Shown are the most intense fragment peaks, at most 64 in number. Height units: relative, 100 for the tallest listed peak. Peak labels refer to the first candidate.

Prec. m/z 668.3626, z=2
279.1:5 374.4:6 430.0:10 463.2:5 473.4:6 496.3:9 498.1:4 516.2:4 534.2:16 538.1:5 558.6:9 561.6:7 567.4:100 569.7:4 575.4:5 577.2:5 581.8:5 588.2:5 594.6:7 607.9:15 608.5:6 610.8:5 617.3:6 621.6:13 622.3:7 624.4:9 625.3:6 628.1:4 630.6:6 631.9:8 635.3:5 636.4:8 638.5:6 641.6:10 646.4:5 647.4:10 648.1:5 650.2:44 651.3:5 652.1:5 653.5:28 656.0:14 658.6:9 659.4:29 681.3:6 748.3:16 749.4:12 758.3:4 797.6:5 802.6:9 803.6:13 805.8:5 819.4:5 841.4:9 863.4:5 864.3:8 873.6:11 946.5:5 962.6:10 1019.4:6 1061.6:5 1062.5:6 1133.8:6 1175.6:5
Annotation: 374.4 (y4), 463.2 (b4), 516.2 (b5-H2O), 534.2 (b5), 558.6 (y11-H2O++), 567.4 (y11++), 617.3 (b6-H2O), 635.3 (b6), 659.4 (prec-H2O++), 748.3 (b7), 802.6 (y8), 873.6 (y9), 962.6 (b9), 1019.4 (b10), 1133.8 (y11)
Candidates, best first:
  SDPYATLTIGGIK	99%
Molecular formula: C60H98N14O20
Monoisotopic mass: 1334.7082 Da
Precursor error: +1.8 ppm
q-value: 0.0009
Source protein: C2 domain-containing protein (KP509_01G070400, A0A8T2VI06)
Protein positions: 89-101
Observed mass: 1334.711 Da

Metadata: The origin of the sample is Ceratopteris richardii. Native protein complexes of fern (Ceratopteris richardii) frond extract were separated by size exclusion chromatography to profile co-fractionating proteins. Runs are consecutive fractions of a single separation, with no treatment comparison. Conditions of this sample: run type: fraction series; material: frond extract; extract: native extract, size exclusion chromatography. Digestion: trypsin. Mass spectrometer: Orbitrap Fusion. Fragment m/z values are accurate only to about 0.5.